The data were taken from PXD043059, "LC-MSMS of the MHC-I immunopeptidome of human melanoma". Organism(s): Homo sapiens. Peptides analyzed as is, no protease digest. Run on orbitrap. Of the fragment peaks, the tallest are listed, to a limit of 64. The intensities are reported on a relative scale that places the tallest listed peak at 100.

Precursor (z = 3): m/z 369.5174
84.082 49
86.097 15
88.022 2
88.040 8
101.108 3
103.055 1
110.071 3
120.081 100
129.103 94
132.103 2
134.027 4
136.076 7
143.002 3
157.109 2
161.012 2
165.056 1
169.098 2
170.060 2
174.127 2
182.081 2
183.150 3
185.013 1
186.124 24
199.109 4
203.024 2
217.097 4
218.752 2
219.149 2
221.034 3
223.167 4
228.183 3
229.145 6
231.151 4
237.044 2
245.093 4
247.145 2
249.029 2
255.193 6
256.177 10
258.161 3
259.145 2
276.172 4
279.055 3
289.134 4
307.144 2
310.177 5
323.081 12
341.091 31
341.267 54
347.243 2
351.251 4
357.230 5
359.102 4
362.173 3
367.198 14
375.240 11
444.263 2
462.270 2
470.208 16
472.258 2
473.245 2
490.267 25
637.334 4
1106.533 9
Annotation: 182.081 = y1 +Y; 310.177 = y2 +K; 367.198 = y3 +G; 470.208 = y4 +C; 276.172 = b2 +KF; 375.240 = b3 +V; 490.267 = b4 +D; 637.334 = b5 +F; 258.161 = b2-H2O; 259.145 = b2-NH3; 357.230 = b3-H2O; 472.258 = b4-H2O; 473.245 = b4-NH3; 101.108 = a1; 347.243 = a3; 462.270 = a4; 1106.533 = prec; 289.134 = internal-CGK; 362.173 = internal-FVD; 84.082 = K-NH3 immonium; 88.040 = D immonium; 120.081 = F immonium; 136.076 = Y immonium
Best match: KFVDFCGKY - 0.99
Mods: none; Mass error: +3.4 ppm; Explained intensity: 46%; Organism: Homo sapiens; Precursor neutral mass: 1105.530 Da